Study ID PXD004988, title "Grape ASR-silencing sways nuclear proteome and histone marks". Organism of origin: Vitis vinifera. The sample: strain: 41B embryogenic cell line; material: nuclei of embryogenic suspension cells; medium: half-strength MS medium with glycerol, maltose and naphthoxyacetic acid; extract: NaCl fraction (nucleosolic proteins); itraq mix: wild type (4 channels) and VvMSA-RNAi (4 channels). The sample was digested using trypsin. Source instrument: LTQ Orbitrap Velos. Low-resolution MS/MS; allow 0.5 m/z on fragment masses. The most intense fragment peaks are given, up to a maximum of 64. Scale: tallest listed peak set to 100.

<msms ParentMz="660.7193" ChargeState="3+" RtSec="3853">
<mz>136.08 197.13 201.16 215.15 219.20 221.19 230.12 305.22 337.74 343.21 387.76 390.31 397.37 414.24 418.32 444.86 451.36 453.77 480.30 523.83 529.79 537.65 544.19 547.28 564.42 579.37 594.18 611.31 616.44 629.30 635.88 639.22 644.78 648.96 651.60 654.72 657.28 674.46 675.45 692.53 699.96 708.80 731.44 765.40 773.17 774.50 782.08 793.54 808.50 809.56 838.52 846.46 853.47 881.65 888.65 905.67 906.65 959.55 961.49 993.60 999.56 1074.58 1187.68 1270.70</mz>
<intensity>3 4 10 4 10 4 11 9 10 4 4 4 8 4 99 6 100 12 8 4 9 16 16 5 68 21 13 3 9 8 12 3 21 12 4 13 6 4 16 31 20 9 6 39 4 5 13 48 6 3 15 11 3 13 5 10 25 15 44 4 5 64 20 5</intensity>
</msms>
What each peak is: [(451.36, "y1"), (418.32, "b1"), (564.42, "y2"), (1074.58, "b7"), (793.54, "y4"), (961.49, "b6"), (765.40, "b11(2+)"), (692.53, "y3"), (906.65, "y5"), (644.78, "b9(2+)"), (1187.68, "b8"), (699.96, "b10-H2O(2+)"), (537.65, "b7(2+)"), (675.45, "y3-NH3"), (594.18, "b8(2+)"), (654.72, "precursor-H2O(3+)"), (782.08, "y11(2+)"), (635.88, "b9-H2O(2+)"), (453.77, "y5(2+)"), (846.46, "b5"), (616.44, "b3"), (708.80, "b10(2+)"), (397.37, "y4(2+)"), (731.44, "b4"), (1270.70, "b9-H2O"), (888.65, "y5-H2O"), (390.31, "a1")]
Putative peptide: (+304.21)-LPTDDN(+0.98)LLTQIK(+304.21)
Estimated probability: 0.99
PTMs: an iTRAQ 8-plex tag on the N-terminus, deamidation on N6 and an iTRAQ 8-plex tag on K12 | Chemical formula: C74[13C]14H150N20[15N]2O28 | Theoretical neutral mass: 1979.1400 Da | Mass error: -2.0 ppm | Neutral mass: 1979.136 Da | Order not shown by the fragments: P2-T3